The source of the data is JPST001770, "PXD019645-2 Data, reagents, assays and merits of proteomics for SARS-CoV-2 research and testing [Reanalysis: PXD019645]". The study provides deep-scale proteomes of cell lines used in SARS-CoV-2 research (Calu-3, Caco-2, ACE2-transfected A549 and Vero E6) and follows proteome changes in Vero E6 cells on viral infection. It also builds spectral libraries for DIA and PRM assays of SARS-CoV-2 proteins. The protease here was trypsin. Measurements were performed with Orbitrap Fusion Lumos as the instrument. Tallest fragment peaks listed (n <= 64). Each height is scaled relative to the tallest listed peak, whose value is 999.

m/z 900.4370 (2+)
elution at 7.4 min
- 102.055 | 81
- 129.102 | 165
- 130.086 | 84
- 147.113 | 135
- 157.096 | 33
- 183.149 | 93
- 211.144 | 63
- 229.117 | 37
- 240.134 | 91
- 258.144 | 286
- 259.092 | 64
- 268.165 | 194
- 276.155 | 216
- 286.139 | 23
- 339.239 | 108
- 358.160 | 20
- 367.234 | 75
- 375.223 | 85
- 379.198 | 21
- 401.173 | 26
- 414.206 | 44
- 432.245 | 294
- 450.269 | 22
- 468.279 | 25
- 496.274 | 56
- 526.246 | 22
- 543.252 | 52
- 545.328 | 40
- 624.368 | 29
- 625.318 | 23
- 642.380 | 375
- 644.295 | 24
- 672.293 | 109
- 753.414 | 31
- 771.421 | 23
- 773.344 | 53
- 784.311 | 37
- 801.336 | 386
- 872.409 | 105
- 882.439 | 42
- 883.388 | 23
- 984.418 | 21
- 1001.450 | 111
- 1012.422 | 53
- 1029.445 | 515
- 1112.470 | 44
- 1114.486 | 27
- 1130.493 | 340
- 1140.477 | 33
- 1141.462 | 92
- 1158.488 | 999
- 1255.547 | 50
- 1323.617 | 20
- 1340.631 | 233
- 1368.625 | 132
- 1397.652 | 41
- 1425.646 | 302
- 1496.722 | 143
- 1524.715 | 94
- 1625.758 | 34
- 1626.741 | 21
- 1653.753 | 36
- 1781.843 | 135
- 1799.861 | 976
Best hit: RGAEEEEVEEPLGVEK
How sure: very strong, 99%
Precursor mass error: +0.5 ppm; Explained intensity: 91%; Stretches of unproven order: R1-E4, V8-E9
Annotation: 102.055 = E immonium, 129.102 = y1-H2O, 130.086 = y1-NH3, 147.113 = y1, 157.096 = GV internal, 183.149 = PL-CO internal, 211.144 = PL internal, 229.117 = EV internal, 258.144 = y2-H2O, 259.092 = EE internal, 268.165 = PLG internal, 276.155 = y2, 286.139 = GVE internal, 358.160 = EEV internal, 367.234 = PLGV internal, 375.223 = y3, 414.206 = b4, 432.245 = y4, 496.274 = PLGVE internal, 543.252 = b5, 545.328 = y5, 624.368 = y6-H2O, 642.380 = y6, 644.295 = a6, 672.293 = b6, 753.414 = y7-H2O, 771.421 = y7, 773.344 = a7, 784.311 = b7-NH3, 801.336 = b7, 1001.450 = a9, 1012.422 = b9-NH3, 1029.445 = b9, 1130.493 = a10, 1140.477 = b10-H2O, 1141.462 = b10-NH3, 1158.488 = b10, 1255.547 = b11, 1340.631 = a12, 1368.625 = b12, 1397.652 = a13, 1425.646 = b13, 1496.722 = a14, 1524.715 = b14, 1625.758 = y15-H2O, 1626.741 = y15-NH3, 1653.753 = b15, 1799.861 = parent